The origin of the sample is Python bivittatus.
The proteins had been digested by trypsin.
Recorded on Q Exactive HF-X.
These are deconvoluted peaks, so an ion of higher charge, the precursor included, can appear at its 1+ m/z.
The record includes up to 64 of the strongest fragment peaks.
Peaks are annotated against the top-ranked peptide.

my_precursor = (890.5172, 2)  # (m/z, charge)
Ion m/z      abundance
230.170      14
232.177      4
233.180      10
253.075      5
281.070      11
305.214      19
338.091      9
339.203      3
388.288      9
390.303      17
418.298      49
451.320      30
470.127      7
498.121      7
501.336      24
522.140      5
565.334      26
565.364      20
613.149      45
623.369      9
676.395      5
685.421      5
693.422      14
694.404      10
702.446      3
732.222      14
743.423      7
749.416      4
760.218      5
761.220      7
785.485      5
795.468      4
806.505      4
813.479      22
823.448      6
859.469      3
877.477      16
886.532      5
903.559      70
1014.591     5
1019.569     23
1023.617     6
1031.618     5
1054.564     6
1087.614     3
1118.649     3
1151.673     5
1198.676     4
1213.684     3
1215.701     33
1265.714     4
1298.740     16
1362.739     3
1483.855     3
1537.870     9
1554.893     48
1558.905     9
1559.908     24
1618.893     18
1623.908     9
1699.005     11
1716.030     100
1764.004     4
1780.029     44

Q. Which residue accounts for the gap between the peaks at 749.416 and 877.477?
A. Difference 128.061, in line with glutamine (Q) (residue mass 128.059).

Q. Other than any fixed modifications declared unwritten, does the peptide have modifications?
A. Yes, namely a TMTpro tag on the N-terminus, oxidation on M2 and a TMTpro tag on K10.

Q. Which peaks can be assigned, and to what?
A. 451.320 -> y1, 565.364 -> y2, 693.422 -> y3, 806.505 -> y4, 903.559 -> y5, 1031.618 -> y6, 1118.649 -> y7, 1215.701 -> y8, 1362.739 -> y9, 418.298 -> b1, 565.334 -> b2, 749.416 -> b4, 877.477 -> b5, 1087.614 -> b7, 676.395 -> y3-NH3, 886.532 -> y5-NH3, 1014.591 -> y6-NH3, 1198.676 -> y8-NH3, 1298.740 -> y9-CH4SO, 501.336 -> b2-CH4SO, 685.421 -> b4-CH4SO, 813.479 -> b5-CH4SO, 859.469 -> b5-H2O, 1023.617 -> b7-CH4SO, 1151.673 -> b8-CH4SO, 1265.714 -> b9-CH4SO, 390.303 -> a1, 1780.029 -> precursor, 339.203 -> int(QPL), 305.214 -> cleaved tag

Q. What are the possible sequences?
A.
1. (tmtpro)-LM(ox)PSQPLQNK(tmtpro): 0.99

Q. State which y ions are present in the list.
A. y1, y2, y3, y4, y5, y6, y7, y8 and y9.